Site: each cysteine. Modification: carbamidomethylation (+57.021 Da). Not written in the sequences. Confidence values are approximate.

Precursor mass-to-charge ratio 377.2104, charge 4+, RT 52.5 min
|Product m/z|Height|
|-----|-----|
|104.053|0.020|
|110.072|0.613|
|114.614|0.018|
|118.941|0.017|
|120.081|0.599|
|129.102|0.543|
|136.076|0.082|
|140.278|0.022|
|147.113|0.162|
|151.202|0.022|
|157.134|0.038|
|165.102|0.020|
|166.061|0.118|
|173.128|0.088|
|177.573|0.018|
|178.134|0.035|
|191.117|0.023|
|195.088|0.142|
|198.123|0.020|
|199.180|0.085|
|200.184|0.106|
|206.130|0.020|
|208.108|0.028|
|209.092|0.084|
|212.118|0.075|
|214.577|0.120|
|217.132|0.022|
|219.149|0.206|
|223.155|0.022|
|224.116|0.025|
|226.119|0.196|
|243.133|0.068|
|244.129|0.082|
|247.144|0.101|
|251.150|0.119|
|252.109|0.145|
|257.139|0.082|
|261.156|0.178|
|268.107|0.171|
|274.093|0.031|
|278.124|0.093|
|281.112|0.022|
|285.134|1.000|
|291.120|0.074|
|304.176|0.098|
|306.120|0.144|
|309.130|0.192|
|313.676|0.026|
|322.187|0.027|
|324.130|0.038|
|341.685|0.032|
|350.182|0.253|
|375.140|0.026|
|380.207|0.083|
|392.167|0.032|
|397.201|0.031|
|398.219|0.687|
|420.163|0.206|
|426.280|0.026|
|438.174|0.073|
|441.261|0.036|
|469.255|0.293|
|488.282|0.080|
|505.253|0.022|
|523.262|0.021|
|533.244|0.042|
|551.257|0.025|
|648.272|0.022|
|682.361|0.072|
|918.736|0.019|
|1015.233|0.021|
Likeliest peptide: FHLAILEGHNINK
Certainty: very high
Mods: none | Formula: C69H108N20O18 | Calculated mass: 1504.8150 Da | Precursor error: -1.7 ppm | Bonds covered: 7 of 12 | Protein match: Methionine--tRNA ligase, cytoplasmic (MES1, P00958) | Location: 714-726 | Residues the ladder does not order: F1-H2, I5-E7, G8-H9, N10-I11
Fragment annotation: {"immonium H": 110.072, "immonium F": 120.081, "y1-H2O": 129.102, "y1": 147.113, "int GH": 195.088, "int HL-CO": 223.155, "int HN-CO": 224.116, "int LE": 243.133, "y2-NH3": 244.129, "int HL": 251.150, "int HN": 252.109, "a2": 257.139, "y2": 261.156, "b2": 285.134, "int EGH-H2O": 306.120, "int GHN": 309.130, "int HLA": 322.187, "int EGH": 324.130, "y6^2": 341.685, "b3-H2O": 380.207, "y7-H2O^2": 397.201, "b3": 398.219, "int EGHN": 438.174, "a4": 441.261, "b4": 469.255, "y4": 488.282, "y6": 682.361}

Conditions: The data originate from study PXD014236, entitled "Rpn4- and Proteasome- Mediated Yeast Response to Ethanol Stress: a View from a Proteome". The sample is from Saccharomyces cerevisiae. The peptides come from proteins digested with trypsin. Spectra from Q Exactive HF.